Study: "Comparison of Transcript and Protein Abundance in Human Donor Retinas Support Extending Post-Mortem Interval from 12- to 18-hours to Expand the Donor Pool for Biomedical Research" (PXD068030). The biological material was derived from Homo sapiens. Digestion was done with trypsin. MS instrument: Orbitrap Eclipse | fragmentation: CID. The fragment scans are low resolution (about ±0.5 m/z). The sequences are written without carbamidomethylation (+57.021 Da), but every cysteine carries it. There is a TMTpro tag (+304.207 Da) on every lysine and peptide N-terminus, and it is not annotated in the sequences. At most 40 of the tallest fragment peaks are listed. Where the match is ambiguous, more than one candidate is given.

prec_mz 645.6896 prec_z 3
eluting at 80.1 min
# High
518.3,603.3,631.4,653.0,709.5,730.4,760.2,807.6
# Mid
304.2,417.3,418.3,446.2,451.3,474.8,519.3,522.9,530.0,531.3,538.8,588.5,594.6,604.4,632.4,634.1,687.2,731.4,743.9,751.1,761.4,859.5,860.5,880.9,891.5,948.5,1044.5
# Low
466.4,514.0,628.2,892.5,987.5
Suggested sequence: IIDNMGQEVITLER (near certain, 99%)
Calculated mass: 1934.0468 Da
Share of listed intensity explained: 86%
Bond coverage: 11 of 13
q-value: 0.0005
Source protein: Phospholipid scramblase 1 (PLSCR1, O15162)
Taxon: Homo sapiens
Measured neutral mass: 1934.047 Da
What each peak is:
m/z 304.2: y2
m/z 417.3: y3
m/z 418.3: b1
m/z 446.2: b5(2+)
m/z 474.8: b6(2+)
m/z 518.3: y4
m/z 519.3: y4 13C
m/z 522.9: y9(2+)
m/z 538.8: b7(2+)
m/z 588.5: y10(2+)
m/z 603.3: b8(2+)
m/z 631.4: y5
m/z 632.4: y5 13C
m/z 653.0: b9(2+)
m/z 709.5: b10(2+)
m/z 730.4: y6
m/z 731.4: y6 13C
m/z 751.1: b11-18(2+) or y13-17(2+)
m/z 760.2: b11(2+)
m/z 807.6: b12-18(2+)
m/z 859.5: y7
m/z 860.5: y7 13C
m/z 880.9: b13(2+)
m/z 891.5: b5
m/z 892.5: b5 13C
m/z 948.5: b6
m/z 987.5: y8
m/z 1044.5: y9